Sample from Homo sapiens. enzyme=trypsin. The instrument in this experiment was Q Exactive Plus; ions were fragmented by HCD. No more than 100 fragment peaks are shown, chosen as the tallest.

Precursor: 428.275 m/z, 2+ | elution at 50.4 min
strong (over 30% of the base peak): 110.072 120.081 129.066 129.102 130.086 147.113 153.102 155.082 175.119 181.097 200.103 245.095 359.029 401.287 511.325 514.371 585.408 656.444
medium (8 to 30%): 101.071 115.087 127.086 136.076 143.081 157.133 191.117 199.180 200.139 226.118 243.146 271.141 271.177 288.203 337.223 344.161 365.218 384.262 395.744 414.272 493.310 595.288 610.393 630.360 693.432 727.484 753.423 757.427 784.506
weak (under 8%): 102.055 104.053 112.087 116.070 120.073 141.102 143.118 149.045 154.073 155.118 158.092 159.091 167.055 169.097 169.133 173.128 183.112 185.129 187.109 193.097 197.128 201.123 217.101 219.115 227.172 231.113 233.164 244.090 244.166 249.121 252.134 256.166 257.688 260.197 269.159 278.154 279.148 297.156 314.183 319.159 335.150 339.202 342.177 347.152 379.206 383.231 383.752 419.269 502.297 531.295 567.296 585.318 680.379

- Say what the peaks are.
  175.119 y1; 288.203 y2; 401.287 y3; 514.371 y4; 257.688 y4++; 585.408 y5; 656.444 y6; 727.484 y7; 784.506 y8; 129.066 b2; 200.103 b3; 271.141 b4; 342.177 b5; 158.092 y1-NH3; 271.177 y2-NH3; 384.262 y3-NH3; 101.071 a2; 243.146 a4; 314.183 a5; 419.269 parent-H2O++; 256.166 internal AAI; 112.087 imm R-NH3

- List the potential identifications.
  AGAAAILIR
Chance of being right: 99%

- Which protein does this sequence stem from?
  Iron-sulfur cluster assembly factor IBA57, mitochondrial (IBA57, Q5T440), residues 179 to 187.

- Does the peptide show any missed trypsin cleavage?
  No site was missed.

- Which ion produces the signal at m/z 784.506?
  m/z 784.506 is due to y8, that is, the last 8 residues (GAAAILIR), charge 1+.

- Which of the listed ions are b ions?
  b2, b3, b4 and b5.